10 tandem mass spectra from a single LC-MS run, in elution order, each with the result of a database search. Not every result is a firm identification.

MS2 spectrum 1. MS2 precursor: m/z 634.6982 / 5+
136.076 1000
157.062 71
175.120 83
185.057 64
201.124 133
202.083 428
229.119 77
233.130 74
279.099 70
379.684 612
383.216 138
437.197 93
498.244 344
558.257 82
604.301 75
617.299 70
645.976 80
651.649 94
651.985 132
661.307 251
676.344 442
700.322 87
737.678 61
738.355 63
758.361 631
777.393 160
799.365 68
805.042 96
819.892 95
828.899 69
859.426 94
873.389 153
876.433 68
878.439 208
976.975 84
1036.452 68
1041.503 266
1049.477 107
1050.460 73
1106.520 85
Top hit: SNLGLT[Dehydrated]HHMFGRDHAGVGTYYDPYDAHR 0.20; SNLGLTHHMFGRD[Dehydrated]HAGVGTYYDPYDAHR 0.15
The doubt is over which residue is modified.
Fragment assignments (first sequence):
136.076 1000 [immonium Y]
157.062 71 [?]
175.120 83 [y1]
185.057 64 [b2-17]
201.124 133 [?]
202.083 428 [b2]
229.119 77 [?]
233.130 74 [?]
279.099 70 [YD internal]
379.684 612 [y6^2]
383.216 138 [y3]
437.197 93 [y7^2]
498.244 344 [y4]
558.257 82 [?]
604.301 75 [?]
617.299 70 [?]
645.976 80 [?]
651.649 94 [?]
651.985 132 [?]
661.307 251 [y5]
676.344 442 [?]
700.322 87 [?]
737.678 61 [?]
738.355 63 [?]
758.361 631 [y6]
777.393 160 [?]
799.365 68 [?]
805.042 96 [?]
819.892 95 [b15-18^2]
828.899 69 [b15^2]
859.426 94 [?]
873.389 153 [y7]
876.433 68 [?]
878.439 208 [?]
976.975 84 [b19-18^2]
1036.452 68 [y8]
1041.503 266 [?]
1049.477 107 [?]
1050.460 73 [?]
1106.520 85 [?]

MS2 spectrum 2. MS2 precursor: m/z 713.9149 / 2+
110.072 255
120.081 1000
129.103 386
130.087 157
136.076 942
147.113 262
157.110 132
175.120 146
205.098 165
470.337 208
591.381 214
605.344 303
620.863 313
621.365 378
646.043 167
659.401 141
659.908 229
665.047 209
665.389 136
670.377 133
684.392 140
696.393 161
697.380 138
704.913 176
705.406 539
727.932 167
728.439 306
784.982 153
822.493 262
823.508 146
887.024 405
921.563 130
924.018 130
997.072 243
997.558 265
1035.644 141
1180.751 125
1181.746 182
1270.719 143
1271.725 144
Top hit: RPLLVAGDVYRPA 0.65
Fragment assignments:
110.072 255 [?]
120.081 1000 [?]
129.103 386 [?]
130.087 157 [?]
136.076 942 [immonium Y]
147.113 262 [?]
157.110 132 [?]
175.120 146 [?]
205.098 165 [?]
470.337 208 [?]
591.381 214 [?]
605.344 303 [y5]
620.863 313 [b11^2]
621.365 378 [b11^2 M+1]
646.043 167 [?]
659.401 141 [?]
659.908 229 [?]
665.047 209 [?]
665.389 136 [?]
670.377 133 [?]
684.392 140 [?]
696.393 161 [?]
697.380 138 [?]
704.913 176 [parent-18^2]
705.406 539 [parent-17^2]
727.932 167 [?]
728.439 306 [?]
784.982 153 [?]
822.493 262 [b8]
823.508 146 [?]
887.024 405 [?]
921.563 130 [b9]
924.018 130 [?]
997.072 243 [?]
997.558 265 [?]
1035.644 141 [?]
1180.751 125 [?]
1181.746 182 [?]
1270.719 143 [y12]
1271.725 144 [y12 M+1]

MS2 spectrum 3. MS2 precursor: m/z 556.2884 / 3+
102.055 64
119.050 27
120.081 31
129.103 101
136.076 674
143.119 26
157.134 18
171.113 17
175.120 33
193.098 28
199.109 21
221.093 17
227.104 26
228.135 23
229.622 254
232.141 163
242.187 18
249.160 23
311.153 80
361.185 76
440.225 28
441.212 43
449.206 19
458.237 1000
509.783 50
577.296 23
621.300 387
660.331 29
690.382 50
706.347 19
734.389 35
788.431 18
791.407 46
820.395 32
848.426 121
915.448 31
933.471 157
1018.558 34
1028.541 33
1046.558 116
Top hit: unidentified

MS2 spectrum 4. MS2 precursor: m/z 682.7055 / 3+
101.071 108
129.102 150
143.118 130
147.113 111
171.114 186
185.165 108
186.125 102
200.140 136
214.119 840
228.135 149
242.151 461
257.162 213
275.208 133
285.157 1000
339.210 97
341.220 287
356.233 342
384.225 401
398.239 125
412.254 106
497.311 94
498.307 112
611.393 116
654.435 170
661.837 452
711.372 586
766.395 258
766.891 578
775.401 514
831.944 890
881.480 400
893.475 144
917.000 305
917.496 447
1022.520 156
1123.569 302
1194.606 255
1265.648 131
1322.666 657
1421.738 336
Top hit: unidentified

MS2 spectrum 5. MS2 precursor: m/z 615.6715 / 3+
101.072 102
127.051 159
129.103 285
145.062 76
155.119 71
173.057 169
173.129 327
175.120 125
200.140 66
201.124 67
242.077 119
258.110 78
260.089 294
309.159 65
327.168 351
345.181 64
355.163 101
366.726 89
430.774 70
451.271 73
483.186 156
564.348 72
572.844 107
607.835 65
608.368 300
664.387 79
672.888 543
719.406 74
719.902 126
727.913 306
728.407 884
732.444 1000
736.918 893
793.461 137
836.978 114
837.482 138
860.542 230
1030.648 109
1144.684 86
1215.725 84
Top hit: unidentified

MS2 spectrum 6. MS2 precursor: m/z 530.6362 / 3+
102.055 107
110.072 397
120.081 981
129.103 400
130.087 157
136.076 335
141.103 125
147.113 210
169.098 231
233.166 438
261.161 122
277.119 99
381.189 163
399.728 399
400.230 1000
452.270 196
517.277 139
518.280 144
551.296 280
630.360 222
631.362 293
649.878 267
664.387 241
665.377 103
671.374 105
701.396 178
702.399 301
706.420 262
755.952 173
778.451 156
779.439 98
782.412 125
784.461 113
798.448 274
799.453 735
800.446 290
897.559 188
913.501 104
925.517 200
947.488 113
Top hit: HSGVIGLFNKEFIK at M+1 0.90
Fragment assignments:
102.055 107 [immonium E]
110.072 397 [immonium H]
120.081 981 [immonium F]
129.103 400 [y1-18]
130.087 157 [y1-17]
136.076 335 [?]
141.103 125 [?]
147.113 210 [y1]
169.098 231 [?]
233.166 438 [?]
261.161 122 [?]
277.119 99 [?]
381.189 163 [b4]
399.728 399 [?]
400.230 1000 [?]
452.270 196 [?]
517.277 139 [?]
518.280 144 [?]
551.296 280 [b6]
630.360 222 [?]
631.362 293 [?]
649.878 267 [?]
664.387 241 [b7]
665.377 103 [?]
671.374 105 [?]
701.396 178 [?]
702.399 301 [?]
706.420 262 [?]
755.952 173 [?]
778.451 156 [y6]
779.439 98 [?]
782.412 125 [?]
784.461 113 [?]
798.448 274 [?]
799.453 735 [?]
800.446 290 [?]
897.559 188 [?]
913.501 104 [?]
925.517 200 [y7]
947.488 113 [?]

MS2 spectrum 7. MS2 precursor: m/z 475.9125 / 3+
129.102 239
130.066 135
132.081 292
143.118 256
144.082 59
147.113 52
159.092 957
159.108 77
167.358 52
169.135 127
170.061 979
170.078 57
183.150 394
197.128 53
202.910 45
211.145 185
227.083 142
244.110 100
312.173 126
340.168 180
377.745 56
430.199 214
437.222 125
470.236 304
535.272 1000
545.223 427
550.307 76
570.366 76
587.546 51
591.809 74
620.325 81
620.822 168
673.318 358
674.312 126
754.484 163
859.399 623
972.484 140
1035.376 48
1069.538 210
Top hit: unidentified

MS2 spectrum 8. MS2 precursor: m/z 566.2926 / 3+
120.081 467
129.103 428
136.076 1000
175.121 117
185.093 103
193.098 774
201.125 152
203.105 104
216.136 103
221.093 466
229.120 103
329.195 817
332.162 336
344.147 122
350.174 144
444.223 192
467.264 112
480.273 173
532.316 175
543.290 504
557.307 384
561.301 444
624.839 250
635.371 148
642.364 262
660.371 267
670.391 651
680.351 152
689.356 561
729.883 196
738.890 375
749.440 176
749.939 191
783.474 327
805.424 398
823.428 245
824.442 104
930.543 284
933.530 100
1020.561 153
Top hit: not identified

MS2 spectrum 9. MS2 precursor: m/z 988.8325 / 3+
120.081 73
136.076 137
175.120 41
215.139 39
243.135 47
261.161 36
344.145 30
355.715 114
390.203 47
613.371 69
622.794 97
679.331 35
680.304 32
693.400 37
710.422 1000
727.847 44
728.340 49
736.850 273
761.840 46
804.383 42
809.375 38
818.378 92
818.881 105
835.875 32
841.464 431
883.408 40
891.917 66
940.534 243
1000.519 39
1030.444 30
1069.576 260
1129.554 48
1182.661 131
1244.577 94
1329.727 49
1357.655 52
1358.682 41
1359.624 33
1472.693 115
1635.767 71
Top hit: unidentified

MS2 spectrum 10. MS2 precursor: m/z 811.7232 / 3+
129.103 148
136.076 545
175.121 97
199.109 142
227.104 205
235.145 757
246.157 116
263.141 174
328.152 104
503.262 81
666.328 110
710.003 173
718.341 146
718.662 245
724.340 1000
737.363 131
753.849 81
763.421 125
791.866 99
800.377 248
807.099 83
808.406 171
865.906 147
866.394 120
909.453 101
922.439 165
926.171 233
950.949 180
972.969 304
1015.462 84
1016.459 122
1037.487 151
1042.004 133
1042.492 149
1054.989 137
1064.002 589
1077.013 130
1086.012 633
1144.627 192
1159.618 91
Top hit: YVPETLMPALEELTAAYQEAR and a potassium ion in place of a proton (+37.956 Da), position not fixed by the fragments 0.90
Fragment assignments:
129.103 148 [?]
136.076 545 [immonium Y]
175.121 97 [y1]
199.109 142 [PE-28 internal]
227.104 205 [PE internal]
235.145 757 [a2]
246.157 116 [y2]
263.141 174 [b2]
328.152 104 [PET internal]
503.262 81 [y4]
666.328 110 [y5]
710.003 173 [?]
718.341 146 [?]
718.662 245 [?]
724.340 1000 [?]
737.363 131 [y6]
753.849 81 [?]
763.421 125 [?]
791.866 99 [y14-17^2]
800.377 248 [y14^2]
807.099 83 [?]
808.406 171 [y7]
865.906 147 [y15^2]
866.394 120 [?]
909.453 101 [y8]
922.439 165 [y16^2]
926.171 233 [?]
950.949 180 [?]
972.969 304 [y17^2]
1015.462 84 [?]
1016.459 122 [?]
1037.487 151 [y18^2]
1042.004 133 [?]
1042.492 149 [?]
1054.989 137 [?]
1064.002 589 [?]
1077.013 130 [y19-18^2]
1086.012 633 [y19^2]
1144.627 192 [?]
1159.618 91 [?]

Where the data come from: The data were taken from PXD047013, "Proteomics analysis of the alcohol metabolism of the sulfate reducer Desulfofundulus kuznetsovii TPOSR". The sample was taken from Desulfofundulus sp. TPOSR. The study asks which enzymes a newly isolated thermophilic sulfate reducer uses to oxidise methanol, since its methyl transferase operon is incomplete. Cells were grown with sulfate and methanol, ethanol or lactate as electron donor, in medium with or without cobalt and vitamin B12, and whole-cell proteomes were compared by label-free quantification. Conditions of this sample: strain: TPOSR (DSM 110707); genome: GCF_011393055.1; material: cells; treatment: lactate (20 mM) as electron donor; time: mid-exponential phase. Digest: trypsin. Which instrument and fragmentation? Orbitrap Exploris 480 and HCD.